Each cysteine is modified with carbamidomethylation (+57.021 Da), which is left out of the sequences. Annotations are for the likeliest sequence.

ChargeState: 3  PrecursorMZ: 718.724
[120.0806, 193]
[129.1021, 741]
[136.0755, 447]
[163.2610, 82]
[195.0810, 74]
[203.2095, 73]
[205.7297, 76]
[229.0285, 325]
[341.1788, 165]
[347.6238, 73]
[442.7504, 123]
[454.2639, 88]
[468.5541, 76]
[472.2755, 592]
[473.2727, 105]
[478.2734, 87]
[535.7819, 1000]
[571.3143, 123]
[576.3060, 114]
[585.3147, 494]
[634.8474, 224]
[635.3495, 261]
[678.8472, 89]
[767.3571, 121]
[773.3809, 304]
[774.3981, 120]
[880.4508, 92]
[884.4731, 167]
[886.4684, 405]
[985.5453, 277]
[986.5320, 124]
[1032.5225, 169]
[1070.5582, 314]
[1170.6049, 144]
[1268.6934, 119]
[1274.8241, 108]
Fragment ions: 535.7819: b11²⁺ | 472.2755: y4 | 585.3147: b12²⁺ | 886.4684: y7 | 1070.5582: b11 | 773.3809: y6 | 635.3495: b13²⁺+i | 634.8474: b13²⁺ | 341.1788: internal PDK | 442.7504: b9²⁺ | 1268.6934: b13 | 576.3060: b12-H2O²⁺ | 454.2639: y4-H2O | 478.2734: b10²⁺
Proposed peptide: KGRIAVGSDADVVIWDPDKL
Match confidence: 0.90
PTMs: none
Chemical formula: C96H156N26O30
Monoisotopic mass: 2153.1481 Da
Explained intensity: 53%
Protein: Dihydropyrimidinase-related protein 1 (CRMP1, Q14194)
Protein positions: 398-417
Protein's organism: Homo sapiens
Measured neutral mass: 2153.150 Da
Residues whose order the peaks leave open: K1-D9, W15-D16, P17-L20

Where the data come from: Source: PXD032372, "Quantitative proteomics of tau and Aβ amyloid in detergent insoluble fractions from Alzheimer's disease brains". The sample was obtained from Homo sapiens. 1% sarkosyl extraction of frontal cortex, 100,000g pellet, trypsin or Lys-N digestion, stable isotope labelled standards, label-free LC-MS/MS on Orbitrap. Cleavage enzyme: Lys-N. Tandem mass spectra were obtained on Orbitrap Eclipse by means of HCD fragmentation.